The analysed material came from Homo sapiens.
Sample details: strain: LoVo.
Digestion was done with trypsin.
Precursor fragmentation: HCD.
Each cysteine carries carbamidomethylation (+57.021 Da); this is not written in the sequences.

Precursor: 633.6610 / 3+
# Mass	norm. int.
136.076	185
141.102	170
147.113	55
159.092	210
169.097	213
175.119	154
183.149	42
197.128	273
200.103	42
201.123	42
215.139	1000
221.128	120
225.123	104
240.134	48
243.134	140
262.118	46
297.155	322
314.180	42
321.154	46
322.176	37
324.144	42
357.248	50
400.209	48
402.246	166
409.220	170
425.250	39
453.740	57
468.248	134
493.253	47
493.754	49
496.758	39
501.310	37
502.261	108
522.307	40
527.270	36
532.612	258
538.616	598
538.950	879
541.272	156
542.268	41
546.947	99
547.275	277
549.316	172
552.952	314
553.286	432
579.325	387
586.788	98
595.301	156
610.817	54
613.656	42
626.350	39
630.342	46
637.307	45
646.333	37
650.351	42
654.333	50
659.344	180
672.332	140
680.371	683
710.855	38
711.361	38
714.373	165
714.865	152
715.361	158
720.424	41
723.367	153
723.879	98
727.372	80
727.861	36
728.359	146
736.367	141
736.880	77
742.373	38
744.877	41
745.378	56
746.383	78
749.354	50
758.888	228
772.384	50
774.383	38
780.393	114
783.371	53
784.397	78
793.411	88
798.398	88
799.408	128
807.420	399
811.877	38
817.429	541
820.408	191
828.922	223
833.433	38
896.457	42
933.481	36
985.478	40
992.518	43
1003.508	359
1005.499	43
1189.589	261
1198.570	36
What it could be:
- (carb)-ELPAQKWWHTGALYR, 99%
Modifications: carbamylation on the N-terminus
Elemental formula: C89H127N25O22
Calculated mass: 1897.9588 Da
Share of listed intensity explained: 48%
Order taken from the database: E1-L2, A12-Y14
Annotation: 136.076: Imm-Y | 159.092: Imm-W | 175.119: y(1) | 297.155: internal-PAQ | 321.154: y(2)-NH3 | 400.209: y(7)-H2O^2 | 409.220: y(7)^2 | 425.250: internal-PAQK | 493.253: y(8)-H2O^2 | 493.754: y(8)-H2O^2 13C | 502.261: y(8)^2 | 522.307: y(4) | 538.616: y(13)^3 | 538.950: y(13)^3 13C | 579.325: y(5) | 586.788: y(9)-NH3^2 | 595.301: y(9)^2 | 659.344: y(10)^2 | 680.371: y(6) | 714.373: y(11)-H2O^2 | 714.865: y(11)-NH3^2 | 715.361: y(11)-NH3^2 13C | 723.367: y(11)^2 | 758.888: y(12)^2 | 772.384: b(13)-H2O^2 | 807.420: y(13)^2 | 817.429: y(7) | 896.457: b(7) | 1003.508: y(8) | 1189.589: y(9)